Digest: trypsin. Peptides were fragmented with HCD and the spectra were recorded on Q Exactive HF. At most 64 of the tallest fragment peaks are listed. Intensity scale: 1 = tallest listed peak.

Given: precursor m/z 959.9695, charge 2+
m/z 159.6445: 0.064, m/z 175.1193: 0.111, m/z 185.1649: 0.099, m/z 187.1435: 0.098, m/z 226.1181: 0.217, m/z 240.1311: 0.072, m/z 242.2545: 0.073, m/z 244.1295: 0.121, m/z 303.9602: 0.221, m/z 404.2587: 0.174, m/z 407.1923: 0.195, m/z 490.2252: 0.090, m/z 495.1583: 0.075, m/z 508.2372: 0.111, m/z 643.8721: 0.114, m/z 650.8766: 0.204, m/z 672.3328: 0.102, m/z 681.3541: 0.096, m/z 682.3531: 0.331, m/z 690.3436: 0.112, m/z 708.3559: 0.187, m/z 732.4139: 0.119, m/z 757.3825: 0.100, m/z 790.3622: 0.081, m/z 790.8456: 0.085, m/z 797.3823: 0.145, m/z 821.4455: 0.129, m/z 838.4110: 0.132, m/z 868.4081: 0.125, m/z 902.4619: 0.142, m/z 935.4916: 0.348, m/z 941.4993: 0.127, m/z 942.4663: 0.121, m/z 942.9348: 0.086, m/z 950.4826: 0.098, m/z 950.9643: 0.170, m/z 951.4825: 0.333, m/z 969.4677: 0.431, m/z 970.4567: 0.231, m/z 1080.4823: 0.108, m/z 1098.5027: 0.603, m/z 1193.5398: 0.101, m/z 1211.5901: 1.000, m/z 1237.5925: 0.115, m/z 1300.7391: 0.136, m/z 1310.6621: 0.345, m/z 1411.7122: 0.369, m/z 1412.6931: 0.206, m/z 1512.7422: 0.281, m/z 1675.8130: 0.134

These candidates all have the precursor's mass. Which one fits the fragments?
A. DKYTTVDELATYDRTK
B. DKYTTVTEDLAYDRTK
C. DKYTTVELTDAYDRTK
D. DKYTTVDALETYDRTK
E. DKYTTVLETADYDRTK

E. Count the b and y ions that match: 14 for A, 14 for B, 17 for C, 14 for D and 20 for E.

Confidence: 0.99
Peak identities: 1211.5901 is y10, 1098.5027 is y9, 969.4677 is y8, 1411.7122 is y12, 1310.6621 is y11, 682.3531 is y5, 1512.7422 is y13, 226.1181 is b2-H2O, 407.1923 is b3, 708.3559 is b6, 404.2587 is y3, 950.9643 is precursor-H2O^2, 797.3823 is y6, 902.4619 is y15^2, 1675.8130 is y14, 838.4110 is y14^2, 821.4455 is b7, 868.4081 is y7, 244.1295 is b2, 1237.5925 is b11, 690.3436 is b6-H2O, 508.2372 is b4, 1080.4823 is y9-H2O, 950.4826 is b8, 490.2252 is b4-H2O